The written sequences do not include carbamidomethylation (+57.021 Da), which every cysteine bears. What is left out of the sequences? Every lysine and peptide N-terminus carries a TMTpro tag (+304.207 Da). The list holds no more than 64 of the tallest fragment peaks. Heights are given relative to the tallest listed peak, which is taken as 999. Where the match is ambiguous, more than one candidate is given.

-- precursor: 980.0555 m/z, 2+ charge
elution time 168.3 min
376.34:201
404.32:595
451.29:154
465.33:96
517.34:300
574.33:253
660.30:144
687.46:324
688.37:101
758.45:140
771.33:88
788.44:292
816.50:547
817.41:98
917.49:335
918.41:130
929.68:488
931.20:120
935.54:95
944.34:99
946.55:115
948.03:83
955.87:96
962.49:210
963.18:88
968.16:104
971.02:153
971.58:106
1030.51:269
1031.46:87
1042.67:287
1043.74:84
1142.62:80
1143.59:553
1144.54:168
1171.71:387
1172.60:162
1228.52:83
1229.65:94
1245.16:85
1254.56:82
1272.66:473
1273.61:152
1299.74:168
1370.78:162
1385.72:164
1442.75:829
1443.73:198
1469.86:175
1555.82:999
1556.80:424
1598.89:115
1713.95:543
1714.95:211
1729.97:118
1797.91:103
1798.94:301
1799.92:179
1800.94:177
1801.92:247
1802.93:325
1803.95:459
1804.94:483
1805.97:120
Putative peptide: VLGIELLEQAVEDAR (99%)
PTMs: only the fixed ones; Chemical formula: C80[13C]7H148N20[15N]2O28; Precursor error: -2.3 ppm; Bond coverage: 13 of 14; Protein match: tRNA (uracil-5-)-methyltransferase homolog B (TRMT2B, Q96GJ1); Species: Homo sapiens
What each peak is:
* 660.30 = y6
* 788.44 = y7
* 917.49 = y8
* 1030.51 = y9
* 1143.59 = y10
* 1272.66 = y11
* 1385.72 = y12
* 1442.75 = y13
* 1555.82 = y14
* 404.32 = b1
* 517.34 = b2
* 574.33 = b3
* 687.46 = b4
* 816.50 = b5
* 929.68 = b6
* 1042.67 = b7
* 1171.71 = b8
* 1299.74 = b9
* 1370.78 = b10
* 1469.86 = b11
* 1598.89 = b12
* 1713.95 = b13
* 771.33 = y7-17
* 376.34 = a1
* 971.02 = precursor-18^2+
* 688.37 = b4 isotope
* 817.41 = b5 isotope
* 918.41 = y8 isotope
* 1031.46 = y9 isotope
* 1043.74 = b7 isotope
* 1144.54 = y10 isotope
* 1172.60 = b8 isotope
* 1273.61 = y11 isotope
* 1443.73 = y13 isotope
* 1556.80 = y14 isotope
* 1714.95 = b13 isotope

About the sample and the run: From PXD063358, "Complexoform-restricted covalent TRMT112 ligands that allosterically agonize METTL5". The sample is from Homo sapiens. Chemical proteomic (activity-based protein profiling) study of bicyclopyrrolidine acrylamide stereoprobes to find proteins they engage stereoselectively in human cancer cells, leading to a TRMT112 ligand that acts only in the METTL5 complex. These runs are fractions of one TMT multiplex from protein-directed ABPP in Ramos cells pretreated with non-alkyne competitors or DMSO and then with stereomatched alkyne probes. Experimental condition: strain: Ramos; material: cells; extract: streptavidin enrichment of probe-labelled proteins (protein-directed ABPP); method: TMT multiplex, MS3, Orbitrap; multiplexed conditions: DMSO or competitors FWG-1A, FWG-1B, FWG-2A, FWG-2B (50 µM, 3 h) followed by alkyne probes FWG-3A, FWG-3B, FWG-4A, FWG-4B (10 µM, 1 h); fraction: 07. Proteins were proteolysed with trypsin. Acquired with CID fragmentation. Fragment tolerance: 0.5 m/z.